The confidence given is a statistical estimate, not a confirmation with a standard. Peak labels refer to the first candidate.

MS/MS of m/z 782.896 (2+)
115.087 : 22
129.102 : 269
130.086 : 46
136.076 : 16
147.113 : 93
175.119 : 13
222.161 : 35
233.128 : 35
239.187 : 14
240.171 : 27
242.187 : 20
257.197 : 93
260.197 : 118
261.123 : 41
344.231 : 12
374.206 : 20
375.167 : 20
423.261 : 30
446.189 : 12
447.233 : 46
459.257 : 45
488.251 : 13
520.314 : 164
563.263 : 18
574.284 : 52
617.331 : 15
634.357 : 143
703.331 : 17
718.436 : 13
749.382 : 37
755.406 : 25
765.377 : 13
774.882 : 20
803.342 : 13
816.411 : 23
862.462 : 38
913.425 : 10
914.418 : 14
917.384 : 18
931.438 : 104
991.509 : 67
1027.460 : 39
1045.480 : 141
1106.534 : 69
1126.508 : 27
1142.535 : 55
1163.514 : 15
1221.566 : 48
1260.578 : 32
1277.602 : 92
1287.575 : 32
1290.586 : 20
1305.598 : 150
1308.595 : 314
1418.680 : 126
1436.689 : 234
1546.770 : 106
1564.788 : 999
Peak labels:
147.113 → y1 +K
260.197 → y2 +L
423.261 → y3 +Y
520.314 → y4 +P
634.357 → y5 +N
749.382 → y6 +D
862.462 → y7 +L
991.509 → y8 +E
1106.534 → y9 +D
1221.566 → y10 +D
1308.595 → y11 +S
1436.689 → y12 +K
257.197 → b2 +KK
344.231 → b3 +S
459.257 → b4 +D
574.284 → b5 +D
703.331 → b6 +E
816.411 → b7 +L
931.438 → b8 +D
1045.480 → b9 +N
1142.535 → b10 +P
1305.598 → b11 +Y
1418.680 → b12 +L
129.102 → y1-H2O
130.086 → y1-NH3
242.187 → y2-H2O
617.331 → y5-NH3
1290.586 → y11-H2O
239.187 → b2-H2O
240.171 → b2-NH3
913.425 → b8-H2O
914.418 → b8-NH3
563.263 → b10-NH3++
1287.575 → b11-H2O
1277.602 → a11
1564.788 → precursor
233.128 → internal PY-CO
261.123 → internal PY
374.206 → internal PYL
375.167 → internal NPY
446.189 → internal KSDD
488.251 → internal NPYL
136.076 → imm Y
Rank 1: KKSDDELDNPYLK [0.99]
Modified residues: none | Share of listed intensity explained: 90% | Cleavages seen: 12 of 12 | Protein match: DUF6699 domain-containing protein (BJF96_g31, A0A2J8EHD7) | Protein positions: 119-131 | Species: Verticillium dahliae | Residues whose order the peaks leave open: none

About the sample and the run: The sample was sourced from Verticillium dahliae JR2. Sample conditions: strain: JR2; material: mycelium; medium: simulated xylem medium; time: 2 days; extract: GFP pull-down eluate. The peptides come from proteins digested with trypsin. The experiment used Q Exactive HF as its mass spectrometer. Fragment m/z values are singly charged equivalents where a charge could be assigned, and as recorded otherwise.